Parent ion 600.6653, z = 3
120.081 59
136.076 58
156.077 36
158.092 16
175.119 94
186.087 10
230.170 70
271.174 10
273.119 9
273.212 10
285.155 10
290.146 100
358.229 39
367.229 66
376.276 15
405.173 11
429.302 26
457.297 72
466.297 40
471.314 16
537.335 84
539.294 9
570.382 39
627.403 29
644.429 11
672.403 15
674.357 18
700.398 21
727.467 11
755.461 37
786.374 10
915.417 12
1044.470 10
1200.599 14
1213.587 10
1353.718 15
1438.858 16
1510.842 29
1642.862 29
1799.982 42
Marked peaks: y1 at 175.119; y2 at 290.146; y3 at 405.173; y5 at 674.357; b2 at 358.229; b3 at 457.297; b4 at 570.382; b5 at 627.403; b6 at 755.461; b12 at 1510.842; y1-NH3 at 158.092; y2-NH3 at 273.119; y6-NH3 at 786.374; y7-NH3 at 915.417; y10-NH3 at 1213.587; a1 at 273.212; a3 at 429.302; a6 at 727.467; precursor at 1799.982; internal GQ at 186.087; whole tag at 230.170
Proposed sequence: (tmt)-AGVLGQLEEIRDDR (99%)
Mods: a TMT 6/10/11-plex tag on the N-terminus
Elemental formula: C73[13C]4H131N22[15N]O26
Monoisotopic mass: 1798.9740 Da
Precursor error: +0.0 ppm
Intensity explained: 56%
Cleavages seen: 9 of 13

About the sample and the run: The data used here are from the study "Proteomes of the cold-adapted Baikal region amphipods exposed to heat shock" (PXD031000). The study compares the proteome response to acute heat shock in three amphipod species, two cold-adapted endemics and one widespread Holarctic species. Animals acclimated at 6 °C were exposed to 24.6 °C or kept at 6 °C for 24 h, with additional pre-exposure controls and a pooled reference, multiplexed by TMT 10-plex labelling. Sample conditions: organism: Eulimnogammarus verrucosus; material: whole body; mixed conditions: heat shock (24.6 °C, 24 h), control 6 °C before and after exposition, pooled reference. Cleaved with trypsin. Mass spectrometer used: Q Exactive. Fragment peaks have been charge-reduced to 1+ wherever their charge could be determined.